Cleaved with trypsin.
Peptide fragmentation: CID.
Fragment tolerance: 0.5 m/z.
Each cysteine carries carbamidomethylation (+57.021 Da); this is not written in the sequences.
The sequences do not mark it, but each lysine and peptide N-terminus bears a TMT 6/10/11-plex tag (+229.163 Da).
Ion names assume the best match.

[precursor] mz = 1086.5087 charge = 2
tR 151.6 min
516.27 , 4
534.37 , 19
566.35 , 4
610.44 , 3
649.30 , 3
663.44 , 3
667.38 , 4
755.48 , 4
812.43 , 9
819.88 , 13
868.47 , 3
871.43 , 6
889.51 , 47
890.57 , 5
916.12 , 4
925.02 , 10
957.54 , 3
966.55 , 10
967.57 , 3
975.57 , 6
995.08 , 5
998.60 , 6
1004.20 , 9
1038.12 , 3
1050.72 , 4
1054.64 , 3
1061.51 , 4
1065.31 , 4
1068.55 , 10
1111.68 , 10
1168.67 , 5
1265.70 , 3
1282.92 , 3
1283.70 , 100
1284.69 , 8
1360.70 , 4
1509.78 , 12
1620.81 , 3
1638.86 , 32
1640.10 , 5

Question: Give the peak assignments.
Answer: 534.37 is y(5); 663.44 is y(6); 889.51 is y(8); 1061.51 is y(10); 1360.70 is y(12); 610.44 is b(4); 812.43 is b(6); 998.60 is b(7); 1111.68 is b(8); 1168.67 is b(9); 1283.70 is b(10); 1509.78 is b(12); 755.48 is b(12)(2+); 1638.86 is b(13); 819.88 is b(13)(2+); 868.47 is b(14)(2+); 925.02 is b(15)(2+); 975.57 is b(16)(2+); 1004.20 is b(17)(2+); 516.27 is y(5)-18; 871.43 is y(8)-18; 1265.70 is b(10)-18; 1620.81 is b(13)-18; 966.55 is b(16)-18(2+); 890.57 is y(8)+i; 1284.69 is b(10)+i

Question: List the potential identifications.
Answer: EGGHSDWLGDPEEPLTGF (prob. 99%)

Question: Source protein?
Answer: Atlastin-3 (Atl3, Q91YH5), residues 89 to 106.

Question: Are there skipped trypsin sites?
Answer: Zero missed sites.

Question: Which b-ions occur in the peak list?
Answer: b4, b6, b7, b8, b9, b10, b12, b13, b14, b15, b16 and b17.

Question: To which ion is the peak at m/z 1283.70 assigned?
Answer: The ion b(10) gives the peak at m/z 1283.70; it corresponds to the first 10 residues (EGGHSDWLGD), charge 1+.